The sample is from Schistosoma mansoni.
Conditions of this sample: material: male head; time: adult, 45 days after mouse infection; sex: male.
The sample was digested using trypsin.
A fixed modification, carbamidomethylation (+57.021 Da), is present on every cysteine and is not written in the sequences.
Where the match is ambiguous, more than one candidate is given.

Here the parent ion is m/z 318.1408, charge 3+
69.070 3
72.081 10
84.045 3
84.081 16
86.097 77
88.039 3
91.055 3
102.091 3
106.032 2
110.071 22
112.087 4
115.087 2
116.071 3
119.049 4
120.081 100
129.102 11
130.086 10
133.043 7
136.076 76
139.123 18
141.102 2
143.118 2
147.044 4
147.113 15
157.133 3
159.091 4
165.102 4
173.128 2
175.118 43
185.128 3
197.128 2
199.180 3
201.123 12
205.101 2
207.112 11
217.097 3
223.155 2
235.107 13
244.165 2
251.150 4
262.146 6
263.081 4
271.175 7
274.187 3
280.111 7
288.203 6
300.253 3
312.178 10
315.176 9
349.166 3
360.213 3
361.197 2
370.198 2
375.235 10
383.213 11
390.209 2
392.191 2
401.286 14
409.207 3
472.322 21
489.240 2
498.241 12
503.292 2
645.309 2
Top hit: FCFDAHR [almost certain]
Mods: only the fixed ones
Chemical formula: C42H57N13O11S
Theoretical neutral mass: 951.4021 Da
Mass error: -1.6 ppm
Source protein: DUF4773 domain-containing protein (G4V6V0)
Position in protein: 288-294
Organism: Schistosoma mansoni
Precursor neutral mass: 951.401 Da
Fragment assignments:
m/z 88.039: imm(D)
m/z 110.071: imm(H)
m/z 112.087: imm(R-NH3)
m/z 120.081: imm(F)
m/z 133.043: imm(C(cam))
m/z 175.118: y1
m/z 280.111: a2
m/z 312.178: y2
m/z 383.213: y3
m/z 498.241: y4
m/z 645.309: y5